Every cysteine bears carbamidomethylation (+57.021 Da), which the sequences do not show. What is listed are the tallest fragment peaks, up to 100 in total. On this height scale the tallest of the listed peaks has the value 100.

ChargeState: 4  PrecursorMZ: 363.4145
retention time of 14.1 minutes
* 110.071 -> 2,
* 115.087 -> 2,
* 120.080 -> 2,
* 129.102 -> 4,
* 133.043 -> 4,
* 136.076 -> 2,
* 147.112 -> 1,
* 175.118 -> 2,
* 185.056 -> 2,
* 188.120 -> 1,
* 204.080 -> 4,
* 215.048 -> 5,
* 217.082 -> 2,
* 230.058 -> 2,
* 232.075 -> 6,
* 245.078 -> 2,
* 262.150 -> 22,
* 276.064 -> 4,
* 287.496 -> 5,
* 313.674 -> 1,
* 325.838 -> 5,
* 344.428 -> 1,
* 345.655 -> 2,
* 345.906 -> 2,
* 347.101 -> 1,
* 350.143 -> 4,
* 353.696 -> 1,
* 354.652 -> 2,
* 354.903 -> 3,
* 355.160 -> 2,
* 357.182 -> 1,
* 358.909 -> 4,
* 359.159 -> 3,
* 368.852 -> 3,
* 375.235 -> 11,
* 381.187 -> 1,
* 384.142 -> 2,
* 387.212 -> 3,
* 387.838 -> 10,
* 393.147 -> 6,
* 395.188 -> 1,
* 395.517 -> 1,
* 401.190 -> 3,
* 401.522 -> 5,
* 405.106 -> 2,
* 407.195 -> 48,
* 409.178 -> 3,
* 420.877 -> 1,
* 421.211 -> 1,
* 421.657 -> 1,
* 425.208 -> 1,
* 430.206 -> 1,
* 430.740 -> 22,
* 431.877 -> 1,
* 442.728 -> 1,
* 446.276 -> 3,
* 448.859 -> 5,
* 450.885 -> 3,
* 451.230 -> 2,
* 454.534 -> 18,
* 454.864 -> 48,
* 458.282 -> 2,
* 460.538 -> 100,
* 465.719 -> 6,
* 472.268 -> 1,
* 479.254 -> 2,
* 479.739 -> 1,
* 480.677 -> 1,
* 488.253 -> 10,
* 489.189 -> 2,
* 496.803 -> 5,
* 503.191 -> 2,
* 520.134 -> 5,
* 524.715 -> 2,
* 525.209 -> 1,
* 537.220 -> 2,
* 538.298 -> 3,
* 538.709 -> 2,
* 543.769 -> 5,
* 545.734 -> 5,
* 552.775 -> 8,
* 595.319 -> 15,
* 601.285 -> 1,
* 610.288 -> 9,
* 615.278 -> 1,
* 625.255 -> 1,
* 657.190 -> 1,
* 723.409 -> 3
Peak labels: 110.071 immonium H, 133.043 immonium C(cam), 136.076 immonium Y, 175.118 y(1), 188.120 y(3)++, 204.080 a(2), 217.082 internal-DE-CO, 232.075 b(2), 245.078 internal-DE, 262.150 y(2), 276.064 internal-CD, 287.496 y(7)+++, 325.838 y(8)+++, 345.655 y(11)++++, 345.906 y(11)++++ isotope, 347.101 b(3), 353.696 y(6)-NH3++, 358.909 parent-H2O++++, 359.159 parent-NH3++++, 368.852 y(9)+++, 375.235 y(3), 381.187 internal-DHK, 405.106 internal-CDE, 407.195 y(10)+++, 430.740 y(7)++, 460.538 y(11)+++, 479.739 y(8)-NH3++, 488.253 y(8)++, 520.134 internal-CDED, 538.298 y(4), 538.709 b(9)++, 543.769 y(9)-H2O++, 552.775 y(9)++, 595.319 y(5), 601.285 y(10)-H2O++, 610.288 y(10)++, 723.409 y(6)
Top candidate: ACDEDHKGYLSR [0.99]
Theoretical neutral mass: 1449.6307 Da | Share of listed intensity explained: 63% | Bonds covered: 11 of 11

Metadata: Experimental condition: run type: standard. The experiment used HCD for fragmentation. Sample: chemically synthesised peptides.